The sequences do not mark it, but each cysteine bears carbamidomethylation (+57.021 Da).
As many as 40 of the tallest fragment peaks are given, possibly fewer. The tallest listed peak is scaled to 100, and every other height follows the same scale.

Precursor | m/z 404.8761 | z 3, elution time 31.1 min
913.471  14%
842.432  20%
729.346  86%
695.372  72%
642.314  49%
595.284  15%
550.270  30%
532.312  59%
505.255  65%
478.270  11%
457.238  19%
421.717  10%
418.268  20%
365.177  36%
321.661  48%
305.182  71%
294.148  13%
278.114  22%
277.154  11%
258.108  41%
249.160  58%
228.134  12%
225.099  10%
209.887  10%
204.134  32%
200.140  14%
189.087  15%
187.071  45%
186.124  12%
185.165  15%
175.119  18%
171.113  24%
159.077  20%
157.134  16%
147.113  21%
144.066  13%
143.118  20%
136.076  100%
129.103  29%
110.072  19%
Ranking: {"LGEALSHGCIR": 0.99}
Intensity explained: 41% | Precursor neutral mass: 1211.606 Da | Order taken from the database: G8-I10
Peak annotations:
913.471  14% (y8)
842.432  20% (y7)
729.346  86% (y6)
695.372  72% (unassigned)
642.314  49% (y5)
595.284  15% (unassigned)
550.270  30% (y10 2+)
532.312  59% (unassigned)
505.255  65% (y4)
478.270  11% (unassigned)
457.238  19% (y8 2+)
421.717  10% (y7 2+)
418.268  20% (unassigned)
365.177  36% (y6 2+)
321.661  48% (y5 2+)
305.182  71% (unassigned)
294.148  13% (unassigned)
278.114  22% (unassigned)
277.154  11% (unassigned)
258.108  41% (internal-GEA)
249.160  58% (unassigned)
228.134  12% (unassigned)
225.099  10% (unassigned)
209.887  10% (unassigned)
204.134  32% (unassigned)
200.140  14% (unassigned)
189.087  15% (unassigned)
187.071  45% (unassigned)
186.124  12% (unassigned)
185.165  15% (unassigned)
175.119  18% (y1)
171.113  24% (b2)
159.077  20% (unassigned)
157.134  16% (unassigned)
147.113  21% (unassigned)
144.066  13% (unassigned)
143.118  20% (a2)
136.076  100% (unassigned)
129.103  29% (unassigned)
110.072  19% (imm. H)

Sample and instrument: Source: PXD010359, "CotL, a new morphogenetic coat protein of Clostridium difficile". Sample species: Clostridioides difficile 630. Recorded for this sample: strain: 630; material: spores; extract: total spore proteins, urea 8 M. Cleavage enzyme: trypsin. Precursors were fragmented using HCD; instrument: Q Exactive HF.